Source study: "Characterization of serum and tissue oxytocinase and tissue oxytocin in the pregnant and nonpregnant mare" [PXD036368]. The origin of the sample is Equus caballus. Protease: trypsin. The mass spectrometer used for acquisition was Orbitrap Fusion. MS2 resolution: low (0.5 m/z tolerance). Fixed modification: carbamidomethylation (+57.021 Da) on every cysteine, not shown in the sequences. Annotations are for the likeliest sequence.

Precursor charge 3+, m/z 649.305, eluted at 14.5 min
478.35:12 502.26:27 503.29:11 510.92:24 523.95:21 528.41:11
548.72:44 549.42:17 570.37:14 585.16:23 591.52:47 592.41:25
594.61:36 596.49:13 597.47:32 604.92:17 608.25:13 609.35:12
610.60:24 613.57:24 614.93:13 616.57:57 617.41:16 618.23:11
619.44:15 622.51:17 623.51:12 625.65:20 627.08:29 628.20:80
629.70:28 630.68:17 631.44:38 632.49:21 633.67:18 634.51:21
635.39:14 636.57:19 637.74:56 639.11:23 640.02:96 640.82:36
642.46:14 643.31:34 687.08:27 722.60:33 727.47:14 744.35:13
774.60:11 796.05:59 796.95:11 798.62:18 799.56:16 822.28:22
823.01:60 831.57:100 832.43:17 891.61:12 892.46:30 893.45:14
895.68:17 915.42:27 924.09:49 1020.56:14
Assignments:
  727.47 y5
  528.41 y8²⁺
  687.08 y11²⁺
  722.60 y12²⁺
  796.05 y13²⁺
  831.57 y14²⁺
  895.68 y15²⁺
  597.47 y15³⁺
  924.09 y16²⁺
  616.57 y16³⁺
  1020.56 b10
  510.92 b10²⁺
Top hit: VGQAM(+15.99)ASTEEKAYEIM(+15.99)R (firm, 99%)
PTMs: oxidation on M5 and oxidation on M16 | Calculated monoisotopic mass: 1944.8921 Da | Bonds covered: 9 of 16